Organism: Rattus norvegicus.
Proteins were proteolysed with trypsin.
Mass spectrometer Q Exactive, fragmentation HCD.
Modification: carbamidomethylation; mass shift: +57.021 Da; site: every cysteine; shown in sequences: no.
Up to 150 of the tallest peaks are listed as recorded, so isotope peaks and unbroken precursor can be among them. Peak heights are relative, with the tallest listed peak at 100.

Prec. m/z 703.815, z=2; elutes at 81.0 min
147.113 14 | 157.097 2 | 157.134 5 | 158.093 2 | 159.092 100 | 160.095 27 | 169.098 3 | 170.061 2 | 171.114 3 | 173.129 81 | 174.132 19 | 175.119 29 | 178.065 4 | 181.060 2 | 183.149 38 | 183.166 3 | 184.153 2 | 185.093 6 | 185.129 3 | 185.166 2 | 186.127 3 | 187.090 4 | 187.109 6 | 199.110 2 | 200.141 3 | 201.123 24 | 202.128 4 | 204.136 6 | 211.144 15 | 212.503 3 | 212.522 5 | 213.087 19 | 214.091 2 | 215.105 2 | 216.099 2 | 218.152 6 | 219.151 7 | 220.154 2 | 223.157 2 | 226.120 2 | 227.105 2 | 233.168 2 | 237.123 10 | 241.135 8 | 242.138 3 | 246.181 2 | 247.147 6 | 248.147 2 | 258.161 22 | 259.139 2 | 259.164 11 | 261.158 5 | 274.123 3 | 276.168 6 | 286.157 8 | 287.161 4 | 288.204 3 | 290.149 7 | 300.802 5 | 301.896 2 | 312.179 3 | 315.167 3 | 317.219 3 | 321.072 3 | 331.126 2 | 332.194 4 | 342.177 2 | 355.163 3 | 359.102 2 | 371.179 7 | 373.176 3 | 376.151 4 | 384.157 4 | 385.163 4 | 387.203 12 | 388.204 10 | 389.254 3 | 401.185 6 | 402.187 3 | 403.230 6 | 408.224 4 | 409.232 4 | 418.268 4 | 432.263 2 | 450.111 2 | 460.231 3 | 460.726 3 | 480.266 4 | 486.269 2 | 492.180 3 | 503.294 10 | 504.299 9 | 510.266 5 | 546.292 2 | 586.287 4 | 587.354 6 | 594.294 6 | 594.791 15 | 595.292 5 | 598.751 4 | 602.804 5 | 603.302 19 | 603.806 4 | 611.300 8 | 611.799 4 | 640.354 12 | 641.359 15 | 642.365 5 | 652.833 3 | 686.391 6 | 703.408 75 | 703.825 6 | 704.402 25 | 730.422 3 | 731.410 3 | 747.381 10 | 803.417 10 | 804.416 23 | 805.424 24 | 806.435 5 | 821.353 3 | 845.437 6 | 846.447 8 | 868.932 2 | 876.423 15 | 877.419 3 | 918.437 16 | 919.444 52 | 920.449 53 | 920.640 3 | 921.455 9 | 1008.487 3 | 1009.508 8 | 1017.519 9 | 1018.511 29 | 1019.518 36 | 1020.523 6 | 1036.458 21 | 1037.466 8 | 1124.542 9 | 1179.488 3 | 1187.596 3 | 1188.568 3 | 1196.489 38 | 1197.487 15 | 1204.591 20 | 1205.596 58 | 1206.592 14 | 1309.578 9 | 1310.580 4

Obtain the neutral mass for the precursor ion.
The expression (m/z − 1.00728) × 2 evaluates to 1405.615 Da.

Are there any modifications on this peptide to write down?
None.

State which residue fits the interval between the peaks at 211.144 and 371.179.
Peak-to-peak difference 160.035; matches cysteine (C) with carbamidomethylation, residue mass 160.031.

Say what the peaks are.
ion	m/z
y1+	175.12
y2+	290.15
y3+	403.23
y5+	587.35
y6+	747.38
y7+	876.42
y8+	1036.46
y9+	1196.49
y9++	598.75
y10+	1309.58
b2+	211.14
b3+	371.18
y1-NH3+	158.09
a2+	183.15
a2+ 13C	184.15
y7+ 13C	877.42
y8+ 13C	1037.47
y9+ 13C	1197.49
y10+ 13C	1310.58

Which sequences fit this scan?
- PLCCECALLDR	0.99